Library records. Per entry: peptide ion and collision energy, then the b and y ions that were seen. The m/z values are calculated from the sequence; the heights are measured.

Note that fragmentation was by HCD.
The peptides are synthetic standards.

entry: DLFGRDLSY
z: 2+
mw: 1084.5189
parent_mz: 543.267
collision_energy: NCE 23
peak_list:
  - [904.452, 46, "b8"]
  - [857.415, 96, "y7"]
  - [817.420, 37, "b7"]
  - [710.347, 53, "y6"]
  - [704.336, 4, "b6"]
  - [653.325, 3, "y5"]
  - [589.309, 5, "b5"]
  - [485.753, 5, "y8²⁺"]
  - [452.730, 12, "b8²⁺"]
  - [433.208, 1, "b4"]
  - [429.211, 100, "y7²⁺"]
  - [409.214, 3, "b7²⁺"]
  - [382.197, 1, "y3"]
  - [376.187, 12, "b3"]
  - [269.113, 57, "y2"]
  - [229.118, 78, "b2"]
  - [182.081, 76, "y1"]

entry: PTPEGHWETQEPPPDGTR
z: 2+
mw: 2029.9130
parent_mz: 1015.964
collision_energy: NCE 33
peak_list:
  - [1698.740, 1, "b15"]
  - [1606.724, 3, "y14"]
  - [1549.703, 3, "y13"]
  - [1412.644, 20, "y12"]
  - [1389.607, 1, "b12"]
  - [1292.554, 17, "b11"]
  - [1226.565, 18, "y11"]
  - [1163.512, 4, "b10"]
  - [1097.522, 22, "y10"]
  - [1035.453, 1, "b9"]
  - [996.474, 7, "y9"]
  - [967.437, 11, "y17²⁺"]
  - [934.405, 6, "b8"]
  - [916.914, 66, "y16²⁺"]
  - [868.416, 13, "y8"]
  - [805.363, 7, "b7"]
  - [803.866, 6, "y14²⁺"]
  - [775.355, 9, "y13²⁺"]
  - [739.373, 100, "y7"]
  - [642.321, 12, "y6"]
  - [619.283, 13, "b6"]
  - [545.268, 8, "y5"]
  - [482.225, 1, "b5"]
  - [448.215, 1, "y4"]
  - [425.203, 1, "b4"]
  - [333.188, 45, "y3"]
  - [199.108, 5, "b2"]
  - [175.119, 6, "y1"]

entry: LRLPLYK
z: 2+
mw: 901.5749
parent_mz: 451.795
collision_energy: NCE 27
peak_list:
  - [789.498, 1, "y6"]
  - [756.477, 86, "b6"]
  - [633.397, 7, "y5"]
  - [593.413, 100, "b5"]
  - [520.313, 5, "y4"]
  - [480.329, 2, "b4"]
  - [423.260, 4, "y3"]
  - [395.253, 2, "y6²⁺"]
  - [383.277, 9, "b3"]
  - [378.742, 2, "b6²⁺"]
  - [310.176, 34, "y2"]
  - [270.192, 6, "b2"]
  - [240.668, 6, "b4²⁺"]
  - [147.113, 51, "y1"]

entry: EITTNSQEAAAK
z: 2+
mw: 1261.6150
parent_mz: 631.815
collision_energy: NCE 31
peak_list:
  - [1020.496, 100, "y10"]
  - [919.448, 49, "y9"]
  - [903.405, 5, "b8"]
  - [818.400, 69, "y8"]
  - [704.357, 55, "y7"]
  - [617.325, 16, "y6"]
  - [510.751, 8, "y10²⁺"]
  - [489.267, 14, "y5"]
  - [460.228, 9, "y9²⁺"]
  - [409.704, 4, "y8²⁺"]
  - [360.224, 23, "y4"]
  - [344.182, 6, "b3"]
  - [289.187, 15, "y3"]
  - [243.134, 34, "b2"]
  - [218.150, 20, "y2"]
  - [147.113, 17, "y1"]

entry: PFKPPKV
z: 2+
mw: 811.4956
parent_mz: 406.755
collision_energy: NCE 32
peak_list:
  - [715.450, 15, "y6"]
  - [568.382, 16, "y5"]
  - [470.276, 4, "b4"]
  - [440.287, 100, "y4"]
  - [373.223, 4, "b3"]
  - [348.216, 16, "b6²⁺"]
  - [343.234, 14, "y3"]
  - [246.181, 6, "y2"]
  - [245.128, 7, "b2"]
  - [235.642, 1, "b4²⁺"]
  - [118.086, 4, "y1"]

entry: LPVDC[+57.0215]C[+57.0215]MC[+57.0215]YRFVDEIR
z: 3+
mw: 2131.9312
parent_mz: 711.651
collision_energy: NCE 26
peak_list:
  - [1010.431, 40, "y15²⁺"]
  - [961.904, 80, "y14²⁺"]
  - [923.375, 16, "b14²⁺"]
  - [912.370, 100, "y13²⁺"]
  - [858.854, 4, "b13²⁺"]
  - [854.857, 29, "y12²⁺"]
  - [774.841, 9, "y11²⁺"]
  - [694.826, 4, "y10²⁺"]
  - [629.306, 4, "y9²⁺"]
  - [425.239, 7, "b4"]
  - [417.246, 9, "y3"]
  - [310.213, 7, "b3"]
  - [288.203, 22, "y2"]
  - [211.144, 20, "b2"]
  - [175.119, 4, "y1"]

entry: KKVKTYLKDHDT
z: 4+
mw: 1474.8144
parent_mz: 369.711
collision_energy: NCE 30
peak_list:
  - [992.468, 2, "y8"]
  - [891.421, 5, "y7"]
  - [728.357, 6, "y6"]
  - [610.320, 4, "y10²⁺"]
  - [560.785, 4, "y9²⁺"]
  - [496.738, 7, "y8²⁺"]
  - [487.178, 18, "y4"]
  - [484.361, 2, "b4"]
  - [452.926, 2, "b11³⁺"]
  - [449.914, 8, "y11³⁺"]
  - [446.214, 9, "y7²⁺"]
  - [431.281, 2, "b7²⁺"]
  - [414.584, 3, "b10³⁺"]
  - [407.215, 2, "y10³⁺"]
  - [374.739, 3, "b6²⁺"]
  - [372.151, 10, "y3"]
  - [364.682, 5, "y6²⁺"]
  - [356.266, 12, "b3"]
  - [308.140, 2, "y5²⁺"]
  - [257.197, 2, "b2"]
  - [235.092, 10, "y2"]
  - [129.102, 100, "b2²⁺"]
  - [120.066, 30, "y1"]